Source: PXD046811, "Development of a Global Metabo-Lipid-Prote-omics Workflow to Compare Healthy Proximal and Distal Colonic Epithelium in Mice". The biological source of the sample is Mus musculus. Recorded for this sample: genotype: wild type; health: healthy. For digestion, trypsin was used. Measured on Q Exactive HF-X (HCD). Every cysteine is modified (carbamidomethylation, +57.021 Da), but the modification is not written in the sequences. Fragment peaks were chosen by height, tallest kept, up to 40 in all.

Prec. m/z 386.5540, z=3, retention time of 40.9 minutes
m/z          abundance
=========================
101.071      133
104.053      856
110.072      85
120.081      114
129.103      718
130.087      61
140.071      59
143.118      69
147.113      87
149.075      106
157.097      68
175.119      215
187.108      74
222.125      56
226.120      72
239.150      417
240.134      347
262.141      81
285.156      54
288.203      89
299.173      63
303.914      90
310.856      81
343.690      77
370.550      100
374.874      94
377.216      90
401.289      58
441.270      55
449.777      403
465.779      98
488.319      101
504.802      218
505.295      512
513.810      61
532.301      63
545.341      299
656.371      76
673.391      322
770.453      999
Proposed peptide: MQKPQGSLLR [firm, 99%]
PTMs: none
Monoisotopic mass: 1156.6387 Da
Precursor error: +1.3 ppm
Intensity explained: 55%
Cleavages seen: 8 of 9
Protein: Alpha-N-acetylgalactosaminide alpha-2,6-sialyltransferase 6 (St6galnac6, Q9JM95)
Fragment annotation:
ion	m/z
immonium Q	101.071
immonium M	104.053
y1	175.119
int PQ	226.120
y2	288.203
y7-17(2+)	377.216
y3	401.289
y8(2+)	449.777
y4	488.319
y9-18(2+)	504.802
y9-17(2+)	505.295
y9(2+)	513.810
y5	545.341
y6-17	656.371
y7	770.453